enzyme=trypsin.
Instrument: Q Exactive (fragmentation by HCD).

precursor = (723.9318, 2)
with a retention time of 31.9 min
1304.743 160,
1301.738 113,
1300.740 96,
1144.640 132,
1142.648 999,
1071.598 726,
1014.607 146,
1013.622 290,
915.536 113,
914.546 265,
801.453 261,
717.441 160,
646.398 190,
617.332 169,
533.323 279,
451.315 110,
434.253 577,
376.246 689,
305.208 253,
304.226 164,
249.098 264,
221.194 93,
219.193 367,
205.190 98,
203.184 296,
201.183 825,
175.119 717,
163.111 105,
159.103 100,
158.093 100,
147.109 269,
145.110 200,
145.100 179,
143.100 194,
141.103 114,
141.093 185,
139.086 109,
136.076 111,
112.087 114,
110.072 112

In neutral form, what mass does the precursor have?
It comes to 1445.849 Da, via (m/z − 1.00728) × 2.

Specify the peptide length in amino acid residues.
The peptide has 11 residues.

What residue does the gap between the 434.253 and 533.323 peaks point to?
A difference of 99.070 is observed; it matches valine (V), residue mass 99.068.

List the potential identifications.
[iTRAQ8plex]-EVIAIGVGTQR (99%)

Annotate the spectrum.
175.119  y1
617.332  y6
801.453  y8
914.546  y9
1013.622  y10
434.253  b1
533.323  b2
646.398  b3
717.441  b4
158.093  y1-NH3
112.087  imm. R-NH3

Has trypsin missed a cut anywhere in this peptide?
Zero.